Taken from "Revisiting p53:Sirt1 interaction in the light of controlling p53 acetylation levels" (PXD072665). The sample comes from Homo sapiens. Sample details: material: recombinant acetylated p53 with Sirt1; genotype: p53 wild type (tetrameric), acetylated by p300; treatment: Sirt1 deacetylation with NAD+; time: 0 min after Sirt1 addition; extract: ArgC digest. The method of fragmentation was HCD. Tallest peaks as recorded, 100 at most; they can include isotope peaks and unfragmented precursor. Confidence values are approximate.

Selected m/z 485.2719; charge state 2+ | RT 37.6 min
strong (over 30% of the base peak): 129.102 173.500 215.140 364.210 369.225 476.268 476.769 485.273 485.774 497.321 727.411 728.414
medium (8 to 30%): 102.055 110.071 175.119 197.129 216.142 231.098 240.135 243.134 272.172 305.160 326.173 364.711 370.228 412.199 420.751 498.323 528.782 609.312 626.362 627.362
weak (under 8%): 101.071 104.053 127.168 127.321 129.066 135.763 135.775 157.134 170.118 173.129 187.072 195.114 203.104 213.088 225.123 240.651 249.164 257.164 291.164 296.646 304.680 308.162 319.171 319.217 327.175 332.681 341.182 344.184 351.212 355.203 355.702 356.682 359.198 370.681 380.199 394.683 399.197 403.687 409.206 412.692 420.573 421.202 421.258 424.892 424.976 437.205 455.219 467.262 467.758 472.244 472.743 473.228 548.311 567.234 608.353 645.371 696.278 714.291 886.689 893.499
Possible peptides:
1) EITEKPPR	almost certain, 99%
Modified residues: none
Calculated monoisotopic mass: 968.5291 Da
Mass error: +0.2 ppm
Backbone bonds with an ion: 7 of 7
Source protein: NAD-dependent protein deacetylase sirtuin-1 (SIRT1, Q96EB6)
Position in protein: 509-516
Organism: Homo sapiens
Termini: one end was not made by the enzyme
Fragment annotation: 102.06 a1, 175.12 y1, 195.11 internal PP, 203.10 internal TE-CO, 213.09 internal TE-H2O, 215.14 a2, 216.14 a2 M+1, 225.12 b2-H2O, 231.10 internal TE, 240.65 y4-NH3++, 243.13 b2, 249.16 y4++, 272.17 y2, 304.68 y5-H2O++, 326.17 b3-H2O, 327.18 b3-H2O M+1, 344.18 b3, 351.21 y3-H2O, 355.20 y6-H2O++, 355.70 y6-H2O++ M+1, 364.21 y6++, 364.71 y6++ M+1, 369.23 y3, 370.23 y3 M+1, 420.75 y7++, 455.22 b4-H2O, 473.23 b4, 476.27 p-H2O++, 476.77 p-H2O++ M+1, 485.27 p++, 485.77 p++ M+1, 497.32 y4, 498.32 y4 M+1, 608.35 y5-H2O, 626.36 y5, 627.36 y5 M+1, 727.41 y6, 728.41 y6 M+1